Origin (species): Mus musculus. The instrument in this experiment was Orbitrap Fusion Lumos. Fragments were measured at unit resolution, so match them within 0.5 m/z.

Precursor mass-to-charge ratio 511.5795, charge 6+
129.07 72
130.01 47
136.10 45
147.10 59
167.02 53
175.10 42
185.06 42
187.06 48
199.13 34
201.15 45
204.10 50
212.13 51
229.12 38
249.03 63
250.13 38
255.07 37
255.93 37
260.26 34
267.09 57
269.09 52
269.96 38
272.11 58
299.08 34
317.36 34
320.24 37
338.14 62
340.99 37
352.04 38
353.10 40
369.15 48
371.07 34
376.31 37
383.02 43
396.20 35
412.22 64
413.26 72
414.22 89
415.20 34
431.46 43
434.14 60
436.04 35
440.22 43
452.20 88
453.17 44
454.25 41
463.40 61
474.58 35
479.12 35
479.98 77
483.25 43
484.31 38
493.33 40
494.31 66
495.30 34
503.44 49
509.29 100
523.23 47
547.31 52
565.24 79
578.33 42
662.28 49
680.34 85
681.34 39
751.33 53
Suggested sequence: EHANIDAQSGSQAPNPSTTISPGKS(ph)PPPAK, probability 45%; EHANIDAQS(ph)GSQAPNPSTTISPGKSPPPAK, probability 20%; EHANIDAQSGS(ph)QAPNPSTTISPGKSPPPAK, probability 10%; EHANIDAQSGSQAPNPSTTIS(ph)PGKSPPPAK, probability 10%
The peaks do not settle the modification site.
Annotation for the leading candidate: y1 147.10 | y4 412.22 | y5 509.29 | b2 267.09 | b3 338.14 | b4 452.20 | b5 565.24 | b6 680.34 | b7 751.33 | y1-H2O 129.07 | y6-H3PO4 578.33 | b6 13C 681.34